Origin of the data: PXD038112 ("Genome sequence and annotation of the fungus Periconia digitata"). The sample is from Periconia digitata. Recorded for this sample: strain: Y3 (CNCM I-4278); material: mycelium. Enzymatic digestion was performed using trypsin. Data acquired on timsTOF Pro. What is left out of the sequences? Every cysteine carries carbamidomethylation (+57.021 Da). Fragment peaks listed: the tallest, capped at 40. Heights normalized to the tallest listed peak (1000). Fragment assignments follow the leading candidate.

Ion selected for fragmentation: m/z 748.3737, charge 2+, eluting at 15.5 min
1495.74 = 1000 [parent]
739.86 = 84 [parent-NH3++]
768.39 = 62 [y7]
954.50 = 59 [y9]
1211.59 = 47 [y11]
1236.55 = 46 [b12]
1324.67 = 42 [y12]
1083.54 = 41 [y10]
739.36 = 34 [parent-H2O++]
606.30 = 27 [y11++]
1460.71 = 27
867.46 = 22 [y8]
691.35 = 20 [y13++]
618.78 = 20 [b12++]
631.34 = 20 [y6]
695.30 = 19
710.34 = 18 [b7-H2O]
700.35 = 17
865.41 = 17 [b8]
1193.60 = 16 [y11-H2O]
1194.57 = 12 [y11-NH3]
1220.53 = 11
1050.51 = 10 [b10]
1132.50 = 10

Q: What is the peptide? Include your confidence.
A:
1. NGLQESVHNAADLK, probability 99%

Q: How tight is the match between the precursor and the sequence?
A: theoretical_mz=748.3786; error=-6.6 ppm.

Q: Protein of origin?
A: RhoGAP-domain-containing protein (PDIGIT_LOCUS7163, A0A9W4UEZ5), residues 670 to 683.